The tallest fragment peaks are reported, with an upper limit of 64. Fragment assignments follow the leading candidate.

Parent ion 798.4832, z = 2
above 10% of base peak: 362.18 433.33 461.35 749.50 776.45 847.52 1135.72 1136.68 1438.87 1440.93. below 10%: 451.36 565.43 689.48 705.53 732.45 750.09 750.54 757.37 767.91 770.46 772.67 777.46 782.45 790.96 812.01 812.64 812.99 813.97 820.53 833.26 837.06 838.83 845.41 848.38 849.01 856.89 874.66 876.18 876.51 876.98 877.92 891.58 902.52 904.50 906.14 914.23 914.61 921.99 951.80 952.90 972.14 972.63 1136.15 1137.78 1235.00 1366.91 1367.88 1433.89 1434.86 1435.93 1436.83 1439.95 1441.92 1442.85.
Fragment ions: 749.50: y7, 820.53: y8, 891.58: y9, 1135.72: y11, 362.18: b1, 461.35: b2, 705.53: b4, 776.45: b5, 847.52: b6, 732.45: y7-17, 433.33: a2, 777.46: b5 M+1, 848.38: b6 M+1
Leading candidate: [+304.2071]-GVPFAAPPLGPLR [leaning]

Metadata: The sample material stems from Macaca mulatta. Sample conditions: run type: fraction series; material: seminal fluid; mixed conditions: pre-THC, moderate THC, heavy THC and post-discontinuation samples plus pooled reference. Enzyme used for proteolysis: trypsin. Mass spectrometer used: Orbitrap Fusion. Expect fragment mass errors of up to 0.5 m/z.